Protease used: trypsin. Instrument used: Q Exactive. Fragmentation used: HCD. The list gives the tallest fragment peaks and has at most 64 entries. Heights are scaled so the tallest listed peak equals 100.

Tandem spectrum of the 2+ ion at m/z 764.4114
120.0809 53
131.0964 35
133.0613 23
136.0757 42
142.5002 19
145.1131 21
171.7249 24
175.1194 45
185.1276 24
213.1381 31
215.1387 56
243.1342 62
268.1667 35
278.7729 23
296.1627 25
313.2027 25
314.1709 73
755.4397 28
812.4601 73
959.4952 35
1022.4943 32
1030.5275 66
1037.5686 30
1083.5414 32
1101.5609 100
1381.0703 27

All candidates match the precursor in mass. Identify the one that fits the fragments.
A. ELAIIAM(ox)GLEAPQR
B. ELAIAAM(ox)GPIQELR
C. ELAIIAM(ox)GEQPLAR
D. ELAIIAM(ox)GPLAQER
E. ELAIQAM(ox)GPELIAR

Option B. Looking at matched b and y ions, we get 4 for A, 8 for B, 4 for C, 4 for D and 5 for E.

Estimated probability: 0.99
Peak identities:
y_1 +R	175.12
y_6	755.44
y_7 +G	812.46
y_8 +M(ox)	959.50
y_9 +A	1030.53
y_10 +A	1101.56
b_2 +EL	243.13
b_3 +A	314.17
y_10-CH4SO	1037.57
y_10-H2O	1083.54
b_3-H2O	296.16
a_2	215.14
int LA	185.13
int GPI	268.17